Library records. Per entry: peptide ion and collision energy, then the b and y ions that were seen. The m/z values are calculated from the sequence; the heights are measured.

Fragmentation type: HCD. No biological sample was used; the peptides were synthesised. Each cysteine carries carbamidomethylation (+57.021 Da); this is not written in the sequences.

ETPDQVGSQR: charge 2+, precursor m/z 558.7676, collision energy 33
175.12:78 "y1"
231.10:82 "b2"
303.18:36 "y2"
337.68:16 "y6 2+"
390.21:75 "y3"
395.20:21 "y7 2+"
443.72:999 "y8 2+"
447.23:929 "y4"
494.25:44 "y9 2+"
546.30:465 "y5"
674.36:490 "y6"
789.38:516 "y7"
886.44:788 "y8"

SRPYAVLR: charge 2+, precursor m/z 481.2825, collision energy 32
175.12:436 "y1"
244.14:346 "b2"
288.15:13 "b5 2+"
288.20:23 "y2"
311.19:3 "y5 2+"
337.68:11 "b6 2+"
359.72:334 "y6 2+"
387.27:28 "y3"
394.23:4 "b7 2+"
437.77:40 "y7 2+"
458.31:116 "y4"
504.26:19 "b4"
575.29:132 "b5"
621.37:99 "y5"
674.36:271 "b6"
718.42:999 "y6"
787.45:167 "b7"

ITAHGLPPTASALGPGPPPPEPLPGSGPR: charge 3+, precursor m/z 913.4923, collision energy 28
175.12:33 "y1"
423.24:24 "b4"
480.26:80 "b5"
523.79:95 "b11 2+"
552.30:231 "y11 2+"
559.30:93 "b12 2+"
570.30:160 "y6"
593.34:258 "b6"
600.82:242 "y12 2+"
615.85:58 "b13 2+"
644.36:131 "b14 2+"
649.35:999 "y13 2+"
677.86:74 "y14 2+"
690.39:39 "b7"
692.88:29 "b15 2+"
721.39:99 "b16 2+"
726.39:568 "y15 2+"
754.90:375 "y16 2+"
769.92:66 "b17 2+"
780.44:151 "y8"
811.44:101 "y17 2+"
818.45:46 "b18 2+"
959.53:38 "b10"
1006.53:103 "y10"
1028.55:46 "b22 2+"
1046.56:53 "b11"
1073.57:82 "y23 2+"
1103.58:221 "y11"
1117.60:101 "b12"
1200.64:340 "y12"
1230.68:170 "b13"
1287.71:304 "b14"
1297.69:228 "y13"
1354.71:78 "y14"
1441.78:167 "b16"
1451.76:100 "y15"
1508.79:70 "y16"

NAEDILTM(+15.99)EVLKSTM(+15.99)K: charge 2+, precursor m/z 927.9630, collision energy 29
147.11:235 "y1"
186.09:357 "b2"
294.15:173 "y2"
315.13:319 "b3"
395.20:185 "y3"
430.16:999 "b4"
482.23:333 "y4"
543.24:411 "b5"
610.32:386 "y5"
656.33:281 "b6"
656.85:199 "y11 2+"
835.42:320 "y14 2+"
870.94:174 "y15 2+"
951.52:193 "y8"
1098.55:184 "y9"
1199.60:434 "y10"
1312.69:331 "y11"

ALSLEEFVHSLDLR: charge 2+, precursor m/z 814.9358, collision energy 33
175.12:93 "y1"
185.13:164 "b2"
272.16:239 "b3"
288.20:999 "y2"
385.24:20 "b4"
403.23:59 "y3"
420.24:7 "y7 2+"
493.77:26 "y8 2+"
514.29:51 "b5"
516.31:45 "y4"
558.30:32 "y9 2+"
603.35:258 "y5"
622.82:54 "y10 2+"
643.33:56 "b6"
679.36:97 "y11 2+"
722.88:257 "y12 2+"
740.40:549 "y6"
779.42:34 "y13 2+"
790.40:49 "b7"
839.47:289 "y7"
889.47:23 "b8"
986.54:302 "y8"
1026.53:62 "b9"
1113.56:24 "b10"
1115.58:305 "y9"
1226.64:45 "b11"
1244.63:327 "y10"
1341.67:168 "b12"
1357.71:78 "y11"
1444.74:132 "y12"
1454.75:14 "b13"

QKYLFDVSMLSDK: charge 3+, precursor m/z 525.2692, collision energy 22
147.11:22 "y1"
231.63:10 "y4 2+"
257.16:5 "b2"
262.14:23 "y2"
297.15:60 "y5 2+"
340.67:129 "y6 2+"
349.17:152 "y3"
390.20:145 "y7 2+"
398.21:194 "b6 2+"
420.22:10 "b3"
447.74:202 "b7 2+"
462.26:326 "y4"
491.26:90 "b8 2+"
521.25:29 "y9 2+"
533.31:32 "b4"
556.78:23 "b9 2+"
593.30:317 "y5"
613.32:16 "b10 2+"
659.32:9 "y11 2+"
680.33:999 "y6"
723.37:23 "y12 2+"
779.40:346 "y7"
795.40:210 "b6"
894.42:162 "y8"
981.50:29 "b8"
1041.49:18 "y9"
1112.54:7 "b9"

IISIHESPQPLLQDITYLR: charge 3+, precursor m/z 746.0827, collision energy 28
175.12:70 "y1"
227.18:215 "b2"
288.20:63 "y2"
314.21:35 "b3"
390.72:24 "y6 2+"
439.24:30 "b8 2+"
451.27:139 "y3"
454.75:58 "y7 2+"
503.27:366 "b9 2+"
511.29:55 "y8 2+"
551.80:498 "b10 2+"
552.31:546 "y4"
564.35:49 "b5"
608.34:297 "b11 2+"
616.36:786 "y10 2+"
664.88:141 "b12 2+"
665.40:355 "y5"
693.39:91 "b6"
728.91:42 "y12 2+"
780.43:799 "y6"
786.43:57 "b14 2+"
877.48:48 "b8"
905.48:54 "y15 2+"
908.48:838 "y7"
1005.54:999 "b9"
1021.57:615 "y8"
1102.59:45 "b10"
1134.65:104 "y9"
1215.67:189 "b11"
1231.70:379 "y10"
1328.76:76 "b12"

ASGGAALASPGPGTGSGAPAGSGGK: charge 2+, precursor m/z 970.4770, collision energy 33
147.11:25 "y1"
159.08:42 "b2"
204.13:36 "y2"
216.10:11 "b3"
261.16:121 "y3"
273.12:154 "b4"
344.16:389 "b5"
348.19:90 "y4"
405.21:193 "y5"
415.19:391 "b6"
476.25:62 "y6"
528.28:255 "b7"
550.77:68 "y14 2+"
573.30:999 "y7"
579.28:53 "y15 2+"
599.31:102 "b8"
627.81:183 "y16 2+"
644.34:88 "y8"
671.32:42 "y17 2+"
686.35:47 "b9"
701.36:132 "y9"
783.40:5 "b10"
788.39:74 "y10"
845.41:146 "y11"
946.46:39 "y12"
1003.48:32 "y13"
1095.54:4 "b14"
1100.53:186 "y14"
1157.55:146 "y15"
1254.61:684 "y16"
1341.64:193 "y17"
1367.66:8 "b18"
1412.68:112 "y18"
1525.76:30 "y19"
1596.80:9 "y20"

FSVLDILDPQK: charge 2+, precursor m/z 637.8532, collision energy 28
147.11:193 "y1"
235.11:385 "b2"
334.18:229 "b3"
372.22:617 "y3"
447.26:75 "b4"
487.25:365 "y4"
562.29:164 "b5"
600.34:999 "y5"
713.42:311 "y6"
828.45:908 "y7"
903.48:75 "b8"
941.53:783 "y8"
1040.60:338 "y9"
1127.63:122 "y10"

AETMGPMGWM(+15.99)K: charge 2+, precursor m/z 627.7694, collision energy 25
147.11:412 "y1"
201.09:438 "b2"
302.13:380 "b3"
411.69:77 "y7 2+"
477.21:87 "y8 2+"
527.73:364 "y9 2+"
765.34:325 "y6"
822.36:999 "y7"
953.40:198 "y8"
1054.45:351 "y9"

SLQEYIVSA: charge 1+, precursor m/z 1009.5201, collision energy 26
177.09:15 "y2"
201.12:71 "b2"
276.16:42 "y3"
329.18:247 "b3"
389.24:13 "y4"
458.22:616 "b4"
552.30:33 "y5"
621.29:999 "b5"
681.35:13 "y6"
734.37:673 "b6"
809.40:14 "y7"
833.44:215 "b7"
920.47:65 "b8"